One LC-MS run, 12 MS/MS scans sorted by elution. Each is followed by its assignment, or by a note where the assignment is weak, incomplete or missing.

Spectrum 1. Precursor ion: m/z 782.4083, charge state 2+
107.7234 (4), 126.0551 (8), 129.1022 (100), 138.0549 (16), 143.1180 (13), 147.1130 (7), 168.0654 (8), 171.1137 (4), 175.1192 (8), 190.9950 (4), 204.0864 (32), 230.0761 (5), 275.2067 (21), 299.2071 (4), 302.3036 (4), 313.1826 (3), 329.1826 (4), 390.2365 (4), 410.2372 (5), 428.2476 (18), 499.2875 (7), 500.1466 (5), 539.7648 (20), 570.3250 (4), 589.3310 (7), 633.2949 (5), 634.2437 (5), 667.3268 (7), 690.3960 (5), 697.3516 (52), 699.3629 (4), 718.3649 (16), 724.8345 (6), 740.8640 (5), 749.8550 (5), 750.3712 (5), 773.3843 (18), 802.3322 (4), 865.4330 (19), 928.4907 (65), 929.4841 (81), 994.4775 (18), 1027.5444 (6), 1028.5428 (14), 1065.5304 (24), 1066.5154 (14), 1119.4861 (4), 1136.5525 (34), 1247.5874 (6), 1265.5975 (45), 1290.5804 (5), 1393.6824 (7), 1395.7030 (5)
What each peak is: y1 +K (147.1130), y2 +K (275.2067), y3 +D (390.2365), y5 +AQ (589.3310), y6 +E (718.3649), y7 +F (865.4330), y8 +E (994.4775), y9 +A (1065.5304), y10 +A (1136.5525), y11 +E (1265.5975), y11++ (633.2949), y12 +K (1393.6824), y12++ (697.3516), b2 +AV (171.1137), b3 +K (299.2071), b4 +E (428.2476), b5 +A (499.2875), b6 +A (570.3250), b7 +E (699.3629), y1-H2O (129.1022), y11-H2O (1247.5874), b4-H2O (410.2372), a2 (143.1180), precursor-H2O++ (773.3843), internal KEA (329.1826)
Leading candidate: AVKEAAEFEAQDKK (confidence 99%)
Chemical formula: C68H110N18O24; Order not shown by the fragments: A1-V2, A10-Q11

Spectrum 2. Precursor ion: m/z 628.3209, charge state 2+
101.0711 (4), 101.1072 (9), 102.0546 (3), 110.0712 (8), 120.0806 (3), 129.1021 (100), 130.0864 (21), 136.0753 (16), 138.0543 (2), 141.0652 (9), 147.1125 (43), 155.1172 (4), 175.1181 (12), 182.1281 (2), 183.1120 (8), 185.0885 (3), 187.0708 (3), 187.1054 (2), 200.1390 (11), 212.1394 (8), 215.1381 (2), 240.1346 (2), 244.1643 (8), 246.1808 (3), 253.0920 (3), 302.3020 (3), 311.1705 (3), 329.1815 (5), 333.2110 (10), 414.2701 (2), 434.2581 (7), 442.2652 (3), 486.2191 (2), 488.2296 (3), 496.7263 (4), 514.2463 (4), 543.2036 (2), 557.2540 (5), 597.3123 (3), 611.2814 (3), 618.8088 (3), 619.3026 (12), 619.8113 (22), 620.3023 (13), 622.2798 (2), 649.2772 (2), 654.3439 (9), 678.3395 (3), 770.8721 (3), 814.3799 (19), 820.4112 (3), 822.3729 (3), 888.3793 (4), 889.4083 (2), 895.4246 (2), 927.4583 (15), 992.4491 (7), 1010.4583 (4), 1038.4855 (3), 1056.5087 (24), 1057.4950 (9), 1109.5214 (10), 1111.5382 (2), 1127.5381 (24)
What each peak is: y1 +K (147.1125), y2 +V (246.1808), y3 +S (333.2110), y4 +T (434.2581), y6 +GY (654.3439), y7 +C(cam) (814.3799), y8 +L (927.4583), y9 +E (1056.5087), y10 +A (1127.5381), b2 +KA (200.1390), b3 +E (329.1815), b4 +L (442.2652), b7 +C(cam)GY (822.3729), b9 +TS (1010.4583), b10 +V (1109.5214), y1-H2O (129.1021), y1-NH3 (130.0864), y9-H2O (1038.4855), b2-H2O (182.1281), b2-NH3 (183.1120), b3-H2O (311.1705), b9-H2O (992.4491), b9-H2O++ (496.7263), a1 (101.1072), a4 (414.2701), precursor-NH3++ (619.8113), internal SV (187.1054), imm. E (102.0546), imm. Y (136.0753)
Leading candidate: KAELC(cam)GYTSVK (confidence 99%)
Chemical formula: C54H90N14O18S; Order not shown by the fragments: G6-Y7

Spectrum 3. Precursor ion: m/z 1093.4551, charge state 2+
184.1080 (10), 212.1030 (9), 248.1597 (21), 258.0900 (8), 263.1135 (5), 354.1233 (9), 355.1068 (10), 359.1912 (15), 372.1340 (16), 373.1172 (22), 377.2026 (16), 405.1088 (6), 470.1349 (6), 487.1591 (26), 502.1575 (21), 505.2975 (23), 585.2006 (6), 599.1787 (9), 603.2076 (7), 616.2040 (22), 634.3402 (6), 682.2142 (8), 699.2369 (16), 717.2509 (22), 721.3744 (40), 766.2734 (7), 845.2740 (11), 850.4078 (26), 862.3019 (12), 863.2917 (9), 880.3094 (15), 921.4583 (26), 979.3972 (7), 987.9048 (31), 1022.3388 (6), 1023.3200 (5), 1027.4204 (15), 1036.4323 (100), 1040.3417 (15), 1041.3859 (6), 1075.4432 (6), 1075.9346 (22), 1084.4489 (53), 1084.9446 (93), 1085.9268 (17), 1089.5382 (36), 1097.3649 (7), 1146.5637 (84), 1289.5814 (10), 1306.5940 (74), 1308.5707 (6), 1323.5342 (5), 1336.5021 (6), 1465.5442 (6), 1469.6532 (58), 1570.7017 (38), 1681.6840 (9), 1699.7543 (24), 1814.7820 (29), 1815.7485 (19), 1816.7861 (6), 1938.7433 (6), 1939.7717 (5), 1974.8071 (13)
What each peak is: y2 +TK (248.1597), y3 +E (377.2026), y4 +K (505.2975), y5 +E (634.3402), y6 +S (721.3744), y7 +E (850.4078), y8 +A (921.4583), y10 +PA (1089.5382), y11 +G (1146.5637), y12 +C(cam) (1306.5940), y13 +Y (1469.6532), y14 +T (1570.7017), y15 +E (1699.7543), y16 +D (1814.7820), y17 +C(cam) (1974.8071), y17++ (987.9048), y18++ +P (1036.4323), b2 +NP (212.1030), b3 +C(cam) (372.1340), b4 +D (487.1591), b5 +E (616.2040), b6 +T (717.2509), b7 +Y (880.3094), b8 +C(cam) (1040.3417), b9 +G (1097.3649), b12 +PAA (1336.5021), b13 +E (1465.5442), b17 (1938.7433), y3-H2O (359.1912), y12-NH3 (1289.5814), y17-NH3++ (979.3972), y18-H2O++ (1027.4204), b3-H2O (354.1233), b3-NH3 (355.1068), b4-NH3 (470.1349), b5-NH3 (599.1787), b6-H2O (699.2369), b7-H2O (862.3019), b7-NH3 (863.2917), b8-H2O (1022.3388), b8-NH3 (1023.3200), a2 (184.1080), precursor-H2O++ (1084.4489), precursor-NH3++ (1084.9446), internal PC(cam) (258.0900), internal PC(cam)D (373.1172), internal C(cam)DE (405.1088), internal PC(cam)DE (502.1575), internal PC(cam)DET (603.2076), internal PC(cam)DETY (766.2734)
Leading candidate: NPC(cam)DETYC(cam)GPAAESEKETK (confidence 99%)
Chemical formula: C88H136N24O37S2; Order not shown by the fragments: P10-A11, T18-K19

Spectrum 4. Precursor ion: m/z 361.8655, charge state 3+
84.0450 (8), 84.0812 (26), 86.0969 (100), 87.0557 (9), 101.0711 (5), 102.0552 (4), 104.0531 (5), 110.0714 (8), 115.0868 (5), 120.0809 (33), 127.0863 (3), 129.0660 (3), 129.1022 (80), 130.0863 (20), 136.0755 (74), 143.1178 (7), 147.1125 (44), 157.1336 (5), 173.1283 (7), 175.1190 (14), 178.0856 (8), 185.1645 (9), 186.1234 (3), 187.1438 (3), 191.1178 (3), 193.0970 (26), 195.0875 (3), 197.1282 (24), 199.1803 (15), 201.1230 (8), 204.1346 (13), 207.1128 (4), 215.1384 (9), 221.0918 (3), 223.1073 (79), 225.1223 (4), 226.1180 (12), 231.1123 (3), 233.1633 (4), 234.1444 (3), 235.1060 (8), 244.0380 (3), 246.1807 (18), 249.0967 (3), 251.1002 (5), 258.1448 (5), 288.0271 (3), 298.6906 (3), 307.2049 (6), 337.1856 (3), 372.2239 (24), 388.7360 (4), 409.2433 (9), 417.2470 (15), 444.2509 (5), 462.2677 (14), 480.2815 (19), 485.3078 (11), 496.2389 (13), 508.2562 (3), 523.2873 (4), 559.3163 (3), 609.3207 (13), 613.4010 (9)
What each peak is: y1 +K (147.1125), y3 +PQ (372.2239), y4 +L (485.3078), y5 +K (613.4010), y5++ (307.2049), y6++ +Y (388.7360), y7++ +G (417.2470), b2 +SY (251.1002), y1-H2O (129.1022), y1-NH3 (130.0863), y2-NH3 (258.1448), y5-NH3++ (298.6906), a2 (223.1073), internal YG-CO (193.0970), internal YG (221.0918), internal PQ (226.1180), internal GYKL (462.2677), imm. Q-NH3 (84.0450), imm. K-NH3 (84.0812), imm. L/I (86.0969), imm. Q (101.0711), imm. Y (136.0755)
Leading candidate: SYGYKLPQK (confidence 99%)
Chemical formula: C51H78N12O14; Order not shown by the fragments: S1-Y2, P7-Q8

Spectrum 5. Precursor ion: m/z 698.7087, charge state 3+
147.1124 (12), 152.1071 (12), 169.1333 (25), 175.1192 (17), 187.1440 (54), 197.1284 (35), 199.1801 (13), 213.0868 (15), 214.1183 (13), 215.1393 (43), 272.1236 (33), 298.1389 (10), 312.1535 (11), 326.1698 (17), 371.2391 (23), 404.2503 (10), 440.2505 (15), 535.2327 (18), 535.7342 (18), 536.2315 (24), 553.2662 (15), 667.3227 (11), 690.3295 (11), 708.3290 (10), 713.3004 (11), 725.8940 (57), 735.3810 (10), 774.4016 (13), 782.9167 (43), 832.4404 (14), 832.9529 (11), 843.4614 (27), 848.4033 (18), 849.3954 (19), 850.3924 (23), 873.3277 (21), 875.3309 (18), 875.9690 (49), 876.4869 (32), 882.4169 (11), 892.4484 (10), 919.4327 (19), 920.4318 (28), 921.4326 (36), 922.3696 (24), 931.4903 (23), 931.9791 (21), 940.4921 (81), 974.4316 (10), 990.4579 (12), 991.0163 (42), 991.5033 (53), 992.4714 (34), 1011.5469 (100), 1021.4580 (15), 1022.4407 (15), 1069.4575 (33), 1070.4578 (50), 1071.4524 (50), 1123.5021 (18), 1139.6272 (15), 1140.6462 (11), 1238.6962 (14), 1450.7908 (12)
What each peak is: y1 +K (147.1124), y3 +KE (404.2503), y7 (843.4614), y9 +PA (1011.5469), y10 +K (1139.6272), y11 +V (1238.6962), y13 +PD (1450.7908), y13++ (725.8940), y14++ +N (782.9167), y16++ +SV (875.9690), y17++ +E (940.4921), y18++ +T (991.0163), b2 +LT (215.1393), y14-NH3++ (774.4016), y17-H2O++ (931.4903), y17-NH3++ (931.9791), b2-H2O (197.1284), b3-H2O (326.1698), a2 (187.1440), internal PD (213.0868), internal VN (214.1183), internal PDV (312.1535), internal PDVK (440.2505)
Leading candidate: LTESVNPDVKPAPDNIKEK (confidence 99%)
Chemical formula: C91H152N24O32; Order not shown by the fragments: S4-V5, P7-D8, P11-A12, P13-I16, K17-E18
Looks chimeric with: KATC(cam)EC(cam)TAVPVC(cam)C(cam)GSAYR, charge 3, m/z 697.30; its peaks: y1 (175.1192), y6 (713.3004), y7 (873.3277), b8 (922.3696), y9 (1069.4575)

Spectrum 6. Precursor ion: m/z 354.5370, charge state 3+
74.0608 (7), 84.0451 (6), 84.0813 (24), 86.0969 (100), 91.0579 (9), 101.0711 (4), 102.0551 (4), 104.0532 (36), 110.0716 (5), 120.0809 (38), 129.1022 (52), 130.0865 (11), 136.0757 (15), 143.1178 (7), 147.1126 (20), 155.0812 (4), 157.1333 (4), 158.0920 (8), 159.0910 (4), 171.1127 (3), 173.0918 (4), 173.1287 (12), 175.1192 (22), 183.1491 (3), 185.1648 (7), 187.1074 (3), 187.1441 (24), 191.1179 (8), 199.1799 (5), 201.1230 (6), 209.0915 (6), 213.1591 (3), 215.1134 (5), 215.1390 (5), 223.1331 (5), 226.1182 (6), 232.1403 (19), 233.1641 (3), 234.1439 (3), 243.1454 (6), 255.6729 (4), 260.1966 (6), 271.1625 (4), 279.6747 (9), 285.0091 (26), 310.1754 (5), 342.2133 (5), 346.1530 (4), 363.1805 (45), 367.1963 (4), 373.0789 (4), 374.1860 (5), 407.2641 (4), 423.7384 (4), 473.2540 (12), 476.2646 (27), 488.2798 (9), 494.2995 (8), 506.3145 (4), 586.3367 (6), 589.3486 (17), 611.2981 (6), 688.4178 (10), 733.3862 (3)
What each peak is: y1 +R (175.1192), y2 +G (232.1403), y3 +M (363.1805), y4 +L (476.2646), y5 +I (589.3486), y6 +V (688.4178), b3 +MNK (374.1860), b4 +V (473.2540), b5 +I (586.3367), y1-NH3 (158.0920), y2-NH3 (215.1134), y3-NH3 (346.1530), internal VI-CO (185.1648), internal VI (213.1591), internal NK (243.1454), internal NKV (342.2133), imm. K-NH3 (84.0813), imm. L/I (86.0969), imm. M (104.0532)
Leading candidate: MNKVILMGR (confidence 99%)
Chemical formula: C45H84N14O11S2; Order not shown by the fragments: M1-K3

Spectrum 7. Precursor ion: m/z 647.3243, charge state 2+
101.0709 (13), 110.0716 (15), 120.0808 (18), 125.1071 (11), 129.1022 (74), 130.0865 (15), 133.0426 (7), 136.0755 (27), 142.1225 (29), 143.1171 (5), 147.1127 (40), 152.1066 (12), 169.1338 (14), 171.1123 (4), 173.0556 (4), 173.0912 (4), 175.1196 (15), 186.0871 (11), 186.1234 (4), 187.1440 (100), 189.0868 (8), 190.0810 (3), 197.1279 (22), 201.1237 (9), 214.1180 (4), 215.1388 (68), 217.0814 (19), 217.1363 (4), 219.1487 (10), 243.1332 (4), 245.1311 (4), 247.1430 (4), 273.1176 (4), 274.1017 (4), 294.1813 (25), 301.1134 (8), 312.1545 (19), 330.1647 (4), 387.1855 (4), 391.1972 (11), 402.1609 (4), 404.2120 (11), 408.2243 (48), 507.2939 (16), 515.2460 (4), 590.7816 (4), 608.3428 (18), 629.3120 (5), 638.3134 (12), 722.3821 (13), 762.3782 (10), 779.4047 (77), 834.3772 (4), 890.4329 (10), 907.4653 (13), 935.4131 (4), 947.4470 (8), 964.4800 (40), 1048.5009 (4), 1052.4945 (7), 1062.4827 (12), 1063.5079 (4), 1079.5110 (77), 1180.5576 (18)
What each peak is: y1 +K (147.1127), y2 +F (294.1813), y3 +N (408.2243), y4 +V (507.2939), y5 +T (608.3428), y6 +N (722.3821), y7 +G (779.4047), y8 +Q (907.4653), y9 +G (964.4800), y10 +D (1079.5110), y11 +T (1180.5576), y11++ (590.7816), b2 +LT (215.1388), b3 +D (330.1647), b4 +G (387.1855), b5 +Q (515.2460), y1-H2O (129.1022), y1-NH3 (130.0865), y3-NH3 (391.1972), y7-NH3 (762.3782), y8-NH3 (890.4329), y10-NH3 (1062.4827), b2-H2O (197.1279), b3-H2O (312.1545), a2 (187.1440), precursor-H2O++ (638.3134), internal DG (173.0556), internal GQ (186.0871), internal VN-CO (186.1234), internal TD-CO (189.0868), internal TV (201.1237), internal VN (214.1180), internal TD (217.0814), internal GNT (273.1176), internal TDG (274.1017), internal DGQ (301.1134), internal TDGQ (402.1609), imm. Q (101.0709), imm. F (120.0808)
Leading candidate: LTDGQGNTVNFK (confidence 99%)
Chemical formula: C55H88N16O20; Order not shown by the fragments: none

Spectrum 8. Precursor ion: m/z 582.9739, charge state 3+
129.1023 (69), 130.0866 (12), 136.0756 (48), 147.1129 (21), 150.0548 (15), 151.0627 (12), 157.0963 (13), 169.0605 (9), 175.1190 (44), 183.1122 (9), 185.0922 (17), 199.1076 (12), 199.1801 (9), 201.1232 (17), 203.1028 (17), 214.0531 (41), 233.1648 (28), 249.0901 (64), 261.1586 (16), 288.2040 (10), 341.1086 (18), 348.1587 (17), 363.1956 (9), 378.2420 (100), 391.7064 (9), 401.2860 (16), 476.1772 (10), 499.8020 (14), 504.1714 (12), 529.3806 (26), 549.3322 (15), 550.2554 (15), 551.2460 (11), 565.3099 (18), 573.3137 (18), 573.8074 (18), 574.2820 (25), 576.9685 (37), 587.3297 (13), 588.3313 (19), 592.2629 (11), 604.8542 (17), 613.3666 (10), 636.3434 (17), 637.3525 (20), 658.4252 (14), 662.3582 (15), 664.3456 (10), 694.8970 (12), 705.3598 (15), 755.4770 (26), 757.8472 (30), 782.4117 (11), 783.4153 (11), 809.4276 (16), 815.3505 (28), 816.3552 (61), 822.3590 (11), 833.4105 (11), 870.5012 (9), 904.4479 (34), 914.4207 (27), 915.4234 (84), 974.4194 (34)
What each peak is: y1 +R (175.1190), y2 +I (288.2040), y3 +L (401.2860), y4 +K (529.3806), y5 +E (658.4252), y6 +P (755.4770), y6++ (378.2420), y7 +D (870.5012), y8++ +K (499.8020), y9++ +V (549.3322), y10++ +Q (613.3666), y11++ +Y (694.8970), y14++ +GGD (809.4276), y10-NH3++ (604.8542), b2-H2O (169.0605), b4-H2O (341.1086), b5-H2O (504.1714), b9-H2O (974.4194), precursor-H2O+++ (576.9685), imm. Y (136.0756)
Leading candidate: EGGDYQVKDPEKLIR (confidence 99%)
Chemical formula: C76H123N21O26; Order not shown by the fragments: G2-D4

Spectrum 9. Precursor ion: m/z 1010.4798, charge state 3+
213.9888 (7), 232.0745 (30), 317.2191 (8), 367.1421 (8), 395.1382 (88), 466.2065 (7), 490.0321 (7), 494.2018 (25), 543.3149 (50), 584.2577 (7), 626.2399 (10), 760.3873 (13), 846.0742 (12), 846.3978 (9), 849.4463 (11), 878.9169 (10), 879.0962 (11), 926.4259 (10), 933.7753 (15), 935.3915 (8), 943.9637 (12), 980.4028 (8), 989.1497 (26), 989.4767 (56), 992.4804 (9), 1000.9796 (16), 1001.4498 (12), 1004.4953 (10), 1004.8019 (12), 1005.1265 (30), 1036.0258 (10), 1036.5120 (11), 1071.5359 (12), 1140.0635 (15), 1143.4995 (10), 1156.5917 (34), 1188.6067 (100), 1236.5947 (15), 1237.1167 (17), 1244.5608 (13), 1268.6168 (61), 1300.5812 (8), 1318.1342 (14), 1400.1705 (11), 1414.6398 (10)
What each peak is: y3 +GIK (317.2191), y5 +PE (543.3149), y18++ (943.9637), y20++ +AI (1036.0258), y21++ +A (1071.5359), y22++ +H (1140.0635), y23++ +P (1188.6067), y24++ +C(cam) (1268.6168), y25++ +V (1318.1342), y25+++ (879.0962), b2 +C(cam)A (232.0745), b3 +Y (395.1382), b4 +V (494.2018), b10 (1143.4995), b18++ (1000.9796), a3 (367.1421), precursor-CH4SO+++ (989.1497), precursor-H2O+++ (1004.4953), precursor-NH3+++ (1004.8019), precursor-CH4SO+++ isotope (989.4767)
Leading candidate: C(cam)AYVC(cam)PHAAIRPVAM(ox)TADETANAPEGIK (confidence 90%)
Chemical formula: C128H205N37O42S3; Order not shown by the fragments: C1-A2, A9-I10, R11-D18, E19-A23, P24-E25, G26-K28

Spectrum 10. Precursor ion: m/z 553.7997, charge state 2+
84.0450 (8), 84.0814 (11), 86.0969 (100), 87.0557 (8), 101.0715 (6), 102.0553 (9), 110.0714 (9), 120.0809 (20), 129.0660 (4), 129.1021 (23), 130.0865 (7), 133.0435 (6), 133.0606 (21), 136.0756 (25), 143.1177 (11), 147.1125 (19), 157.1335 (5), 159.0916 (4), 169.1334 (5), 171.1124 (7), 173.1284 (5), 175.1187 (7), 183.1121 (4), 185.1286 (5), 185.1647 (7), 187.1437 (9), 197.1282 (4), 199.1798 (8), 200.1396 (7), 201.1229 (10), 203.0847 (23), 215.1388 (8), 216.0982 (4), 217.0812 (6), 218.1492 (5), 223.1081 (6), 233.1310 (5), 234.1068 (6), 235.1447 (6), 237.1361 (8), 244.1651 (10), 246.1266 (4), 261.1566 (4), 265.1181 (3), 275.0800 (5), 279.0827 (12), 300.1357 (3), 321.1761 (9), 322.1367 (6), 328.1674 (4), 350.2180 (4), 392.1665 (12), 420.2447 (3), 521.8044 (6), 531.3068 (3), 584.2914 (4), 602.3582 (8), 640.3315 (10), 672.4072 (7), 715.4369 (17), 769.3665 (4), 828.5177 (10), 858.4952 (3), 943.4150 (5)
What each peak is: y1 +K (147.1125), y2 +A (218.1492), y7 (715.4369), y8 +L (828.5177), b2 +M(ox)M (279.0827), b3 +L (392.1665), y1-H2O (129.1021), y1-NH3 (130.0865), y2-H2O (200.1396), y2-NH3 (201.1229), b3-CH4SO (328.1674), precursor-CH4SO++ (521.8044), imm. E-H2O (84.0450), imm. K-NH3 (84.0814), imm. L/I (86.0969), imm. E (102.0553)
Leading candidate: M(ox)MLLAAELAK (confidence 35%); alternatively M(ox)MILAAELAK (confidence 35%); alternatively MM(ox)LLAAELAK (confidence 30%)

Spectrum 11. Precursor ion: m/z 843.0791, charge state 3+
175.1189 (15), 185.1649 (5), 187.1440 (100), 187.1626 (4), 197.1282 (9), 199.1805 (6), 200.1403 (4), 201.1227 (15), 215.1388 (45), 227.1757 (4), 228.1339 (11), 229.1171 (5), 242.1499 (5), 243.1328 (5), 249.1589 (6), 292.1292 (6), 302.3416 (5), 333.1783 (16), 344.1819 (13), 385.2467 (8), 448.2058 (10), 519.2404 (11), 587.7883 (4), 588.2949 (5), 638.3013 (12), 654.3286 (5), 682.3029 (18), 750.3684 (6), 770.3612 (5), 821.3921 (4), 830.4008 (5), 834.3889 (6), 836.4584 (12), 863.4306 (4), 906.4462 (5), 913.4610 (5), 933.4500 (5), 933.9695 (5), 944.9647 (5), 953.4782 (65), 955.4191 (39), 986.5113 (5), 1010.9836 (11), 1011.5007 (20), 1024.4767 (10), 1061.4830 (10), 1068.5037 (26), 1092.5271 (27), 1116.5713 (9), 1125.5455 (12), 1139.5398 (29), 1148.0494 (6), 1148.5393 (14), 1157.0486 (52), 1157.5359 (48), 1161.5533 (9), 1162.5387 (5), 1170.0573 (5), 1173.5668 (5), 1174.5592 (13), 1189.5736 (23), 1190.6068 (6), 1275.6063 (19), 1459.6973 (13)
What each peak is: y3 +GEK (333.1783), y4 +D (448.2058), y5 +A (519.2404), y6 +Y (682.3029), y8 +IC(cam) (955.4191), y9 +L (1068.5037), y10 +A (1139.5398), y17++ (953.4782), y18++ +D (1010.9836), y19++ +Y (1092.5271), y20++ +E (1157.0486), b2 +TI (215.1388), b3 +E (344.1819), b10 (1161.5533), b11 +N (1275.6063), b11++ (638.3013), y17-NH3++ (944.9647), y20-H2O++ (1148.0494), y20-NH3++ (1148.5393), b2-H2O (197.1282), a2 (187.1440), internal LI-CO (199.1805), internal NI-CO (200.1403), internal LI (227.1757), internal NI (228.1339), internal IE (243.1328), internal PNRTAN (654.3286)
Leading candidate: TIEYDPNRTANIALIC(cam)YADGEK (confidence 99%)
Chemical formula: C109H171N29O38S; Order not shown by the fragments: T1-I2, P6-A10, I15-C16, G20-K22

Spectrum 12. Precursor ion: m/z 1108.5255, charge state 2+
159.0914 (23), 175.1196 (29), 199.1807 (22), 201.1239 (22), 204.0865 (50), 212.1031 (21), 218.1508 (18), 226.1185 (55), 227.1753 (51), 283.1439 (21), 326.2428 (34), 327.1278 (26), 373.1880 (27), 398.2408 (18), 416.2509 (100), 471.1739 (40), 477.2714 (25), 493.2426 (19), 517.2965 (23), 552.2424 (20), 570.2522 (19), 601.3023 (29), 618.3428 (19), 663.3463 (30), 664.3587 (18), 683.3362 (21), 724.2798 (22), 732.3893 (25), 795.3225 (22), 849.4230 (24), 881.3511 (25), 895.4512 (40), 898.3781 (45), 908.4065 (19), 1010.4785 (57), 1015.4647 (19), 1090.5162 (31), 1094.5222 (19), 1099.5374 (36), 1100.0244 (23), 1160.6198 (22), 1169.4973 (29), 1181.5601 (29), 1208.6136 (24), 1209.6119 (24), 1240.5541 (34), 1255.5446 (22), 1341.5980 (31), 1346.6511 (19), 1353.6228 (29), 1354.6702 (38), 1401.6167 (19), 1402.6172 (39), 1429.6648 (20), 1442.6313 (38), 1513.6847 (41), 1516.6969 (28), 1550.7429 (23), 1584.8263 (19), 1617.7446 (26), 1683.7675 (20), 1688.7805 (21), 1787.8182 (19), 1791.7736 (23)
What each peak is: y6 (724.2798), y7 +A (795.3225), y8 +L (908.4065), y10 +NF (1169.4973), y11 +A (1240.5541), y12 +L (1353.6228), y13 +Y (1516.6969), y14 +T (1617.7446), y15 +A (1688.7805), b7-NH3 (683.3362), precursor-H2O++ (1099.5374), precursor-NH3++ (1100.0244)
Leading candidate: QLQGTATYLANFLAAEC(cam)GC(cam)K (confidence 90%)
Chemical formula: C95H150N26O31S2; Order not shown by the fragments: Q1-T5, N11-F12, A15-K20

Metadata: Protease used: trypsin.